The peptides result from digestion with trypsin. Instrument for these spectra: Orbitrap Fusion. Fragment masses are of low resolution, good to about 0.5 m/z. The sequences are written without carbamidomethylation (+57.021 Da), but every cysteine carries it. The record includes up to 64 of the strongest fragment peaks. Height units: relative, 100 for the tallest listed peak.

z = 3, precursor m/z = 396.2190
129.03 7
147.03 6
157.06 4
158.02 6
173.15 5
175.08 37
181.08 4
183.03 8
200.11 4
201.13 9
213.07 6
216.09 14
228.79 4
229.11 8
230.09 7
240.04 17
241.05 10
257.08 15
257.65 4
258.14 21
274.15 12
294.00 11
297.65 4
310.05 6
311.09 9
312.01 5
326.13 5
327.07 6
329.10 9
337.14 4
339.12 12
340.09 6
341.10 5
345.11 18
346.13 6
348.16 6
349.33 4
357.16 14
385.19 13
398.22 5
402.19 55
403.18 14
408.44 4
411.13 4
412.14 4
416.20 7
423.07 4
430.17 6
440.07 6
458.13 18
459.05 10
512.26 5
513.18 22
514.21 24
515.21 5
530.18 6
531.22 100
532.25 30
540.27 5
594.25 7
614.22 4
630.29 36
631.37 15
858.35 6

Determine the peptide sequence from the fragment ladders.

A precursor at m/z 396.2190 with charge 3+ means a neutral mass of 1185.635 Da.

y ladder from the C-terminus, baseline water + proton = 19.018:
y1 175.08: +156.06 = R
y2 274.15: +99.07 = V
y3 402.19: +128.04 = K/Q
y4 531.22: +129.03 = E
y5 630.29: +99.07 = V
y7 858.35: +228.06 = possibly D + L/I, or E + V, or M + P, or N + N
Final y -> MH+: 328.29 = a gap (residues unknown)

Stepping through the b ions from the N-terminus, beginning from a proton (1.007):
b2 201.13: +200.12 = possibly A + E, or L/I + S, or T + V
b3 329.10: +127.97 = K/Q
b4 458.13: +129.03 = E

Across the two ladders, b 458.13 to the complement of y 630.29: 99.23 = V

Reading, N- to C-terminus: (200.12 Da)(K/Q)EVVE(K/Q)VR (unresolved stretches are given as masses).

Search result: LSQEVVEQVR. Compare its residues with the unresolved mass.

200.12 = LS (calculated 200.116)
Total: 1185.635 Da calculated, 1185.635 Da from the precursor.

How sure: 99%
Peaks accounted for: 175.08 = y1, 274.15 = y2, 402.19 = y3, 531.22 = y4, 630.29 = y5, 858.35 = y7, 201.13 = b2, 329.10 = b3, 458.13 = b4, 157.06 = y1-H2O, 158.02 = y1-NH3, 257.08 = y2-NH3, 385.19 = y3-NH3, 513.18 = y4-H2O, 514.21 = y4-NH3, 183.03 = b2-H2O, 311.09 = b3-H2O, 173.15 = a2, 403.18 = y3 13C, 515.21 = y4-NH3 13C, 532.25 = y4 13C, 631.37 = y5 13C